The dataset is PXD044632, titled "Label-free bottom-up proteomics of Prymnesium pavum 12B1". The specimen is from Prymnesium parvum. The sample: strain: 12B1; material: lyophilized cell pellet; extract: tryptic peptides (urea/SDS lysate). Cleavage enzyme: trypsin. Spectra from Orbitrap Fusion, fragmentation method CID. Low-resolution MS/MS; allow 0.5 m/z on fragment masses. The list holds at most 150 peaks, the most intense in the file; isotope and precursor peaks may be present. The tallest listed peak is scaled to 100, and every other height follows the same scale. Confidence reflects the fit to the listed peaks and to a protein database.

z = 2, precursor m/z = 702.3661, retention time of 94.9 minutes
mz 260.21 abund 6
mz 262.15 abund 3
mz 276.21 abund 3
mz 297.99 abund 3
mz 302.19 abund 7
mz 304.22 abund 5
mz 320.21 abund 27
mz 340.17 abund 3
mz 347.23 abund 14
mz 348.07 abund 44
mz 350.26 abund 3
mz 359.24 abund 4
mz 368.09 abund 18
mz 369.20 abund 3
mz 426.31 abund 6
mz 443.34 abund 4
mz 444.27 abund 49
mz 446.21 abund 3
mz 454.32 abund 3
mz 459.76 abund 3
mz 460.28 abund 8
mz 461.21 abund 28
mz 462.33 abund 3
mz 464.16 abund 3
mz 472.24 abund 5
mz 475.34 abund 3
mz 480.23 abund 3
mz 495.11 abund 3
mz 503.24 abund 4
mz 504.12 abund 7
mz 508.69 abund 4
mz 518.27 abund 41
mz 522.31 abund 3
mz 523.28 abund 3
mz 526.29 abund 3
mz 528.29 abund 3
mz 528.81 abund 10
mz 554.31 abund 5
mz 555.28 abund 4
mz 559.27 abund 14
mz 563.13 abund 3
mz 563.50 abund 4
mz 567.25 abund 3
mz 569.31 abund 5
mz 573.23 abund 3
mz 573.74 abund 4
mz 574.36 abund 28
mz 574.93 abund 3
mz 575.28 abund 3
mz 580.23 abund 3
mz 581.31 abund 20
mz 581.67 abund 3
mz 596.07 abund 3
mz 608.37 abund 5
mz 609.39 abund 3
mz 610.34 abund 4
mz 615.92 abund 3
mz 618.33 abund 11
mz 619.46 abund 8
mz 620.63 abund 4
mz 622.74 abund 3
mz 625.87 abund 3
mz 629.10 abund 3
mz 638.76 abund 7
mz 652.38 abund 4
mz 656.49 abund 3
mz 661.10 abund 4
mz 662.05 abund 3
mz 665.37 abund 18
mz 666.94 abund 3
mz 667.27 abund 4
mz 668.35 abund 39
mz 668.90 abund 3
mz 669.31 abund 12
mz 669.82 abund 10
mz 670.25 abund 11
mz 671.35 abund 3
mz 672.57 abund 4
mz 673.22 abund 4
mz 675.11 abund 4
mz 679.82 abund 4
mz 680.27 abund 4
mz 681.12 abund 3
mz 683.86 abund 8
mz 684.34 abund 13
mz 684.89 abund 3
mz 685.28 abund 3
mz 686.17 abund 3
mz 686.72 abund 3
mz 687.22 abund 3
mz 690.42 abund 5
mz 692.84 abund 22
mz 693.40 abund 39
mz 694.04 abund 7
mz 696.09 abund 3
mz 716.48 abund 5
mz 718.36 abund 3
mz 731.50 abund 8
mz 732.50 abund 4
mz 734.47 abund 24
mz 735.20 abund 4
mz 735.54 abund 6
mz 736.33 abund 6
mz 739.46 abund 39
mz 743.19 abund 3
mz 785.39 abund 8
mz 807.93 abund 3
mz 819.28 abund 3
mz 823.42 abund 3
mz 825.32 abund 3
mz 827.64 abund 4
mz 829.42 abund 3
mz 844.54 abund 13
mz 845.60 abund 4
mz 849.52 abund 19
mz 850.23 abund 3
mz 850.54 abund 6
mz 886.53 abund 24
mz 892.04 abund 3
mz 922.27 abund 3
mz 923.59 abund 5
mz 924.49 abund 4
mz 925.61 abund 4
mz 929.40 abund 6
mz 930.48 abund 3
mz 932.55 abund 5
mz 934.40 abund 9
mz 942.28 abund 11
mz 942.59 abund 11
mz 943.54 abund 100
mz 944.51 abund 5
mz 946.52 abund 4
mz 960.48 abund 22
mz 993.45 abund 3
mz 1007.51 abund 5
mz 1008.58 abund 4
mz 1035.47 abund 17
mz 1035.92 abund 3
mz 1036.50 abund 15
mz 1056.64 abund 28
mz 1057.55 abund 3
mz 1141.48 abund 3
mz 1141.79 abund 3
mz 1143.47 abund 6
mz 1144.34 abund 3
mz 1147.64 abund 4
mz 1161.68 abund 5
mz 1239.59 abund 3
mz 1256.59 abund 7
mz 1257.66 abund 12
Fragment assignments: y2 260.21, y3 347.23, y4 444.27, y5 581.31, y6 668.35, y7 739.46, y8 886.53, y9 943.54, y10 1056.64, y10^2 528.81, b3 348.07, b4 461.21, b5 518.27, b6 665.37, b8 823.42, b9 960.48, b12 1257.66, y4-H2O 426.31, b4-H2O 443.34, b7-H2O 718.36, b12-H2O 1239.59, a3 320.21, p-H2O^2 693.40, b4 isotope 462.33, y9 isotope 944.51
Best match: (fo)-VGYLGFASHPSLK [90%]
Mods: formylation on the N-terminus | Formula: C66H98N16O18 | Monoisotopic mass: 1402.7245 Da | Mass error: -4.9 ppm | Intensity explained: 46% | Cleavages seen: 10 of 12 | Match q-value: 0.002 | Species: Prymnesium parvum